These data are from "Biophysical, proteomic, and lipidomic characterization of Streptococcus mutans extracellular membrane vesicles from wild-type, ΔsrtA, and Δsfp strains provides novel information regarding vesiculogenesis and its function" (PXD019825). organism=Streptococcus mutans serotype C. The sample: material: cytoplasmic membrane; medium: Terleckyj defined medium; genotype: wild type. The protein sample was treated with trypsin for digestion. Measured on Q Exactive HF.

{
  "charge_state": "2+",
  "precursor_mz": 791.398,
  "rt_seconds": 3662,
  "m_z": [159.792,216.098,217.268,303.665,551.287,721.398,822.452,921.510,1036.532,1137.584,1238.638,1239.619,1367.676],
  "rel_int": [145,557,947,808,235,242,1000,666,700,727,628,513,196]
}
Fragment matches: 551.287 (y_5), 721.398 (y_7 +GL), 822.452 (y_8 +T), 921.510 (y_9 +V), 1036.532 (y_10 +D), 1137.584 (y_11 +T), 1238.638 (y_12 +T), 216.098 (b_2 +SQ)
Best hit: SQQTTDVTGLATGFR - near certain, 99%
Chemical formula: C66H108N20O25
Calculated monoisotopic mass: 1580.7794 Da
Explained intensity: 65%
Cleavages seen: 8 of 14
Measured neutral mass: 1580.781 Da